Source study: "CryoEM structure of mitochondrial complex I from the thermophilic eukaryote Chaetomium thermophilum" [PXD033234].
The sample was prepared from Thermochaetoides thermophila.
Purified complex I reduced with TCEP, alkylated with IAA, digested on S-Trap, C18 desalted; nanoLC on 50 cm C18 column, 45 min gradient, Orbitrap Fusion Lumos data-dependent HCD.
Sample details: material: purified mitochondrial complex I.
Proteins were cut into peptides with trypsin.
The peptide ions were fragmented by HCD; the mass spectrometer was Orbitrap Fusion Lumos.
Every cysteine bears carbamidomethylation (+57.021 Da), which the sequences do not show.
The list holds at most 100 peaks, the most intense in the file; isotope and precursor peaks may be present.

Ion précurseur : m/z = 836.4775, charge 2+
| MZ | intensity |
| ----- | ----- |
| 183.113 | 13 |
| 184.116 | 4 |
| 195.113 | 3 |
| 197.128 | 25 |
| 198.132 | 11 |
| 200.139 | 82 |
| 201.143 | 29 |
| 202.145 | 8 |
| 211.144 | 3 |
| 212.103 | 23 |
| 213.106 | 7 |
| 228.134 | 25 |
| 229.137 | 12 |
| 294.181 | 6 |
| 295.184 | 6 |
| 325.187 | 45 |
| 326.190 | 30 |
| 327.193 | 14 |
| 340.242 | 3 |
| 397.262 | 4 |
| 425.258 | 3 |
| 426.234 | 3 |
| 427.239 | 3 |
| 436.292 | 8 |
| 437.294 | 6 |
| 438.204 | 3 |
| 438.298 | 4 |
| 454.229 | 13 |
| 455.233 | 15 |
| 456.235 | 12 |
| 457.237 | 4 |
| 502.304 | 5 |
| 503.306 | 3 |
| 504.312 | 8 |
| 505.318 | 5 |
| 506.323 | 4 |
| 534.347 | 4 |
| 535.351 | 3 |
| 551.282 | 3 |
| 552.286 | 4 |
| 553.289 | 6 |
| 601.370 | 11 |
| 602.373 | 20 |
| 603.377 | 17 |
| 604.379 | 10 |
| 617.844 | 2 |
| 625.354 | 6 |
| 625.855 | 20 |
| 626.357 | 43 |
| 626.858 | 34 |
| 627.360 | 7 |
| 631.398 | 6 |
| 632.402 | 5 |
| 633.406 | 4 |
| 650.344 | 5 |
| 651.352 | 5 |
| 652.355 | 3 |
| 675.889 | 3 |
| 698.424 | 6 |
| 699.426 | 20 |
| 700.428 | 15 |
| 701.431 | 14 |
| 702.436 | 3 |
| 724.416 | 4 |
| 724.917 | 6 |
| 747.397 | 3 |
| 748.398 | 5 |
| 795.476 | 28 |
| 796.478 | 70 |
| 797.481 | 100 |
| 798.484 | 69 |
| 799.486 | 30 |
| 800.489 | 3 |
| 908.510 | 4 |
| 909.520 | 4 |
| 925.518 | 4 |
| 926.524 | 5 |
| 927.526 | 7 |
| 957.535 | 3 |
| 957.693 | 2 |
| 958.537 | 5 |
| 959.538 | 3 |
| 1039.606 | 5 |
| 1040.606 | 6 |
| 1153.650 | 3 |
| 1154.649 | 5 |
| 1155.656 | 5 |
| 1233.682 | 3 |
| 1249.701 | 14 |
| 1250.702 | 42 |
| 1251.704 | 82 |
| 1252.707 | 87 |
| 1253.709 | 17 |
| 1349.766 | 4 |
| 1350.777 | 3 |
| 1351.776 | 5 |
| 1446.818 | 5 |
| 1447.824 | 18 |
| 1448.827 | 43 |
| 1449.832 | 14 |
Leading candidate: NLPVPNLEPPPPLKF
Certainty: firm
Mods: none; Precursor error: +0.5 ppm; Intensity explained: 19%; Bonds covered: 6 of 14; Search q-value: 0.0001; From protein: NADH dehydrogenase [ubiquinone] 1 beta subcomplex subunit 9 (CTHT_0048190, G0SAY0); Location: 85-99; Organism: Chaetomium thermophilum; Residues whose order the peaks leave open: N1-L2, V4-E8, P11-L13, K14-F15
Marked peaks:
200.139 → a2
201.143 → a2 isotope
202.145 → a2 2nd isotope
228.134 → b2
294.181 → y2
325.187 → b3
436.292 → PPLK internal
454.229 → PNLE internal
502.304 → PPPPL internal
503.306 → PPPPL internal isotope
551.282 → PNLEP internal
601.370 → y5
698.424 → y6
795.476 → y7